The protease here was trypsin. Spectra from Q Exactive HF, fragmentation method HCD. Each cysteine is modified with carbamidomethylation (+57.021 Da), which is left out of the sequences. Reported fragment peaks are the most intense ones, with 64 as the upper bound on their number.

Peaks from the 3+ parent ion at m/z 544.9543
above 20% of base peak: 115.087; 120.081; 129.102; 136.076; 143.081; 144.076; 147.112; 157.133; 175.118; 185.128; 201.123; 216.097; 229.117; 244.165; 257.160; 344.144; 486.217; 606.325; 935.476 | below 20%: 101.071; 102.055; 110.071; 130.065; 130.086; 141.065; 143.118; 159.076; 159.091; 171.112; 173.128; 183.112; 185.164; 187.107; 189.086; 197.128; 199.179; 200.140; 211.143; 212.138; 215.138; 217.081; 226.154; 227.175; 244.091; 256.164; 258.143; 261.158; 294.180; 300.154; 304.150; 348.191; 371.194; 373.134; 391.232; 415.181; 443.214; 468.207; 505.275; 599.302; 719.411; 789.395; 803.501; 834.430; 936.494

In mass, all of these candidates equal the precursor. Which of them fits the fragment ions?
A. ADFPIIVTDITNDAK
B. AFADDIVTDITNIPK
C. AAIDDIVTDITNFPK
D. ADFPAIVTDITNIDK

C
Number of matched b and y ions: 1 for A, 2 for B, 13 for C and 1 for D.

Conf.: 99%
Peak identities: {"a2": 115.087, "imm F": 120.081, "y1-H2O": 129.102, "y1-NH3": 130.086, "b2": 143.081, "y1": 147.112, "y2-H2O": 226.154, "y2": 244.165, "b3": 256.164, "internal-AID": 300.154, "internal-IDD": 344.144, "b4": 371.194, "y3": 391.232, "internal-AIDD": 415.181, "internal-DDIV": 443.214, "b5-H2O": 468.207, "b5": 486.217, "y4": 505.275, "b6": 599.302, "y5": 606.325, "y6": 719.411, "y7": 834.430, "y8": 935.476}